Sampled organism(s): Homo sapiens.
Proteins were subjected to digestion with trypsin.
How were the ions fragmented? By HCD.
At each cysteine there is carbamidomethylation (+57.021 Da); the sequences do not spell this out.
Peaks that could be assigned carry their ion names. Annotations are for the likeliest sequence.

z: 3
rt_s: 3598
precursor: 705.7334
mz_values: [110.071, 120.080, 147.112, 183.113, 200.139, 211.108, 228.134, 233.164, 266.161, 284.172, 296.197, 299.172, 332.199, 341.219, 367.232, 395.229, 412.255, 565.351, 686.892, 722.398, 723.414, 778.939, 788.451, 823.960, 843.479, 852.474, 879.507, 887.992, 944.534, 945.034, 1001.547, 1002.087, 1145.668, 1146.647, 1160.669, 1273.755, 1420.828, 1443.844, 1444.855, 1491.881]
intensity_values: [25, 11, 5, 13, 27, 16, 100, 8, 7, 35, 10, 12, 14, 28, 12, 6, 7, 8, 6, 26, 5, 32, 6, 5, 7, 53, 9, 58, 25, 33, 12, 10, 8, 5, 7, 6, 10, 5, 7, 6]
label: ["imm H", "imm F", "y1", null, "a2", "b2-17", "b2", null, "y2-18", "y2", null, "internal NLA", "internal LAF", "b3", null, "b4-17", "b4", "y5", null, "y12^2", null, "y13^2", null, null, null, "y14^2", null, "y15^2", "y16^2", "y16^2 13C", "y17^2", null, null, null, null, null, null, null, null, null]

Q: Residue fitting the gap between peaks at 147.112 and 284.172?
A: Subtraction gives 137.060, which matches the residue mass of histidine (H) (137.059).

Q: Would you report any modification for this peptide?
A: Negative.

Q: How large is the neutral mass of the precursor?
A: Computed: 2114.178 Da. Method: (m/z − 1.00728) × 3.

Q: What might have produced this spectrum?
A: LNLAFIANLFNRYPALHK
ID confidence: very strong

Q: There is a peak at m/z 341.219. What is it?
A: At m/z 341.219: b3, corresponding to the first 3 residues (LNL), charge 1+.